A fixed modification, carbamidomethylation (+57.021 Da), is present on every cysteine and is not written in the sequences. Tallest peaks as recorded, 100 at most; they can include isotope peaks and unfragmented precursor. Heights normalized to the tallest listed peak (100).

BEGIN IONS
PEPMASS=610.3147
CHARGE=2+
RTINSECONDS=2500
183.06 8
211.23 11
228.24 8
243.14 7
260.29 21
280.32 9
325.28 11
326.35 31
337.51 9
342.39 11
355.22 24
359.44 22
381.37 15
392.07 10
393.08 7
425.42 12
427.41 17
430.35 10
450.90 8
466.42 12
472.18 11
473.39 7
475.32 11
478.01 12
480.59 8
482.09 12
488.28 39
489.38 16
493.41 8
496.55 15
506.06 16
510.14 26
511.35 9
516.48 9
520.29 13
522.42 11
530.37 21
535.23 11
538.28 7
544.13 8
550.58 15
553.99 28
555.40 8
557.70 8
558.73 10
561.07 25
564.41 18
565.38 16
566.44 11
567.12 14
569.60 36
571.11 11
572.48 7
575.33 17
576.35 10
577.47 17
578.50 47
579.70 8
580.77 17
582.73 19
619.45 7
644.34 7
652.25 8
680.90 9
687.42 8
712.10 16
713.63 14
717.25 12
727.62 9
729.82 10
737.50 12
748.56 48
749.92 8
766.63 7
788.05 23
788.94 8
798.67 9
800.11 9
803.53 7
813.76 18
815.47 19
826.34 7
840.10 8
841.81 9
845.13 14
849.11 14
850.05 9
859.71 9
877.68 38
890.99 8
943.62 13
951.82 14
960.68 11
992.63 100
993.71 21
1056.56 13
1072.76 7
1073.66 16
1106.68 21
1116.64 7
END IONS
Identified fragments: 211.23: b2-NH3, 228.24: b2, 260.29: y2, 325.28: b3-H2O, 326.35: b3-NH3, 342.39: y3-NH3, 359.44: y3, 472.18: b4, 488.28: y4, 489.38: y4 M+1, 553.99: y9 2+, 619.45: b5, 748.56: y6, 877.68: y7, 992.63: y8, 993.71: y8 M+1, 1073.66: b9, 1106.68: y9
Suggested sequence: LNDEM[+15.9949]LEVIK
Estimated confidence: near certain, 99%
Molecular formula: C52H90N12O19S | Precursor error: -1.4 ppm | Matched intensity: 31% | Bond coverage: 9 of 9 | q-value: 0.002 | Protein's organism: Drosophila melanogaster

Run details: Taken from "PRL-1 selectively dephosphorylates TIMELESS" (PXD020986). Organism: Drosophila melanogaster. Sample details: strain: S2; material: cells, immunoprecipitated gel band. enzyme=trypsin. The mass spectrometer used was LTQ Orbitrap Elite, with CID as the fragmentation method. The fragment scans are low resolution (about ±0.5 m/z).